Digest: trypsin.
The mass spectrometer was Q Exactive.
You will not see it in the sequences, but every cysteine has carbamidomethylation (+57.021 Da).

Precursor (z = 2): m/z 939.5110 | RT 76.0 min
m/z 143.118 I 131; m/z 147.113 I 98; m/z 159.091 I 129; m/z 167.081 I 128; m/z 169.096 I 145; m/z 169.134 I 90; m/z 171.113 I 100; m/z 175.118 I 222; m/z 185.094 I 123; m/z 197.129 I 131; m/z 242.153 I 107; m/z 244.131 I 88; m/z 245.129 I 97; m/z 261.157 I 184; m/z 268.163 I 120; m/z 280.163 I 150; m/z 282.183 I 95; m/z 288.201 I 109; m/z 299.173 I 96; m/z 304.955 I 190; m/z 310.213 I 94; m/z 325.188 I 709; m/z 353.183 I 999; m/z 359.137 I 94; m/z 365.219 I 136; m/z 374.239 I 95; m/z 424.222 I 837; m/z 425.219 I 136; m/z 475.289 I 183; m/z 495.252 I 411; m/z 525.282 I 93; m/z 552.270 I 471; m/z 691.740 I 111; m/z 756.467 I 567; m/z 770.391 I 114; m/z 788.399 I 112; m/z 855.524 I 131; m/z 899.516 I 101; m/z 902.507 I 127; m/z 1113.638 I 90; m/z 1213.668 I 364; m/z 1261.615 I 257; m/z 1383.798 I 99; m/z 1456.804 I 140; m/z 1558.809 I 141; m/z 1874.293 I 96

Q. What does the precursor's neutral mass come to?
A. The neutral mass is 1877.007 Da, from (m/z − 1.00728) × 2.

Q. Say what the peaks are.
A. y1 at 147.113, y2 at 261.157, y3 at 374.239, y4 at 475.289, y7 at 756.467, y8 at 855.524, y11 at 1213.668, b4 at 353.183, b5 at 424.222, b6 at 495.252, b7 at 552.270, y2-NH3 at 244.131, a4 at 325.188, int. AV-CO at 143.118, int. PA at 169.096, int. VP-CO at 169.134, int. AV at 171.113, int. VP at 197.129, int. AAV at 242.153, int. PAL at 282.183, int. VAAG at 299.173, int. GWD at 359.137, immonium W at 159.091

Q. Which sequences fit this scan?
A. (pyro)-QAAVAAGIGWDVPALTINK [99%]

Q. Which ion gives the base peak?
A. The signal at m/z 353.183 is annotated b4: the first 4 residues (QAAV), charge 1+.

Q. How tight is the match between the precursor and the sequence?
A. Taking 939.5096 as the calculated m/z, the error equals +1.5 ppm.

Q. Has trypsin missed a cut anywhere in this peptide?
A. Zero.

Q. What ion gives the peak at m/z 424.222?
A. m/z 424.222 is identified as b5, representing the first 5 residues (QAAVA), charge 1+.